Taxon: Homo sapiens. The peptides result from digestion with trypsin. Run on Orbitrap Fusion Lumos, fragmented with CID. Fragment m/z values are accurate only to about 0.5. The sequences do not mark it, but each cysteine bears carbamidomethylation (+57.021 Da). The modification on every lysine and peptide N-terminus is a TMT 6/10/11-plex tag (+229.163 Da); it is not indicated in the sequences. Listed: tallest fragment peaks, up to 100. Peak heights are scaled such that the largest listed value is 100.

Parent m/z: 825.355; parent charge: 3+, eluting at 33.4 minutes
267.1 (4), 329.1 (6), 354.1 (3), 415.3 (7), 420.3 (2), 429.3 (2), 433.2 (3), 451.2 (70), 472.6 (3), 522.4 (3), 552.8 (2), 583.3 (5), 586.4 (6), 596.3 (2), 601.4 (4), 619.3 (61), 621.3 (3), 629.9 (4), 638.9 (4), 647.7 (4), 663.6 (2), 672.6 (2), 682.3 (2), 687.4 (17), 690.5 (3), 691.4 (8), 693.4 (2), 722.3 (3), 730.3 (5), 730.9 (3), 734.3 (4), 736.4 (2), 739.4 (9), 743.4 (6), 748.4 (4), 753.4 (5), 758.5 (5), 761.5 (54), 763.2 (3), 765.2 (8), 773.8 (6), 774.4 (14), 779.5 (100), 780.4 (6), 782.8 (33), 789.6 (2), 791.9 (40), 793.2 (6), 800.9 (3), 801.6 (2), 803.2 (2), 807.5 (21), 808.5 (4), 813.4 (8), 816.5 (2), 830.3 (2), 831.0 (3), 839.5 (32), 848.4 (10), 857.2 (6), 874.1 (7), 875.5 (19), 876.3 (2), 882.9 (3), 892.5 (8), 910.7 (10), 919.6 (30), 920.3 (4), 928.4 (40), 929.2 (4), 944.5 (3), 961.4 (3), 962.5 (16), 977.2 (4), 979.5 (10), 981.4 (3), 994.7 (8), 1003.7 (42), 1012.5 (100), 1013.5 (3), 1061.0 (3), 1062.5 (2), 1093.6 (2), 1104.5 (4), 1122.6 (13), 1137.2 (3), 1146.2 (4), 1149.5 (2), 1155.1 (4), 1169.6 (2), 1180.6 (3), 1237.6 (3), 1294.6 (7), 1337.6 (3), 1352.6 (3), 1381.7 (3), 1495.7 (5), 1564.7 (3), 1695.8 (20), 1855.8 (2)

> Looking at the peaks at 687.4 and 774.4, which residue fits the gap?
The gap comes to 87.0. The residue that fits is serine (S), residue mass 87.0.

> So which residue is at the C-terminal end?
That is methionine (M).

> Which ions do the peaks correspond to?
267.1 (y2), 354.1 (y3), 415.3 (b3), 433.2 (y4-H2O), 451.2 (y4), 522.4 (y5), 586.4 (b5), 601.4 (y6-H2O), 619.3 (y6), 638.9 (b12-H2O(2+)), 687.4 (b6), 691.4 (b13(2+)), 739.4 (b14-H2O(2+)), 774.4 (b7), 779.5 (y7), 780.4 (y7+i), 782.8 (b15-H2O(2+)), 791.9 (b15(2+)), 839.5 (b16-H2O(2+)), 848.4 (b16(2+)), 875.5 (b8), 892.5 (y8), 919.6 (b17-H2O(2+)), 928.4 (b17(2+)), 944.5 (b9-H2O), 962.5 (b9), 977.2 (b18(2+)), 979.5 (y9), 1003.7 (b19-H2O(2+)), 1012.5 (b19(2+)), 1061.0 (b20(2+)), 1093.6 (y10), 1122.6 (b10), 1155.1 (b22(2+)), 1180.6 (y11), 1294.6 (b12), 1352.6 (y13), 1381.7 (b13), 1495.7 (b14), 1564.7 (b15-H2O), 1695.8 (b16), 1855.8 (b17)

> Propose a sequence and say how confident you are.
1. GGAGNTSTSCGDSNSICPAPSTM(ox) - 99%

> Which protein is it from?
Ribose-5-phosphate isomerase (RPIA, P49247), residues 53 to 75.

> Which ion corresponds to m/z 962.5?
At m/z 962.5: b9, corresponding to the first 9 residues (GGAGNTSTS), charge 1+.

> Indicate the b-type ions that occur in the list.
b3, b5, b6, b7, b8, b9, b10, b12, b13, b14, b15, b16, b17, b18, b19, b20 and b22.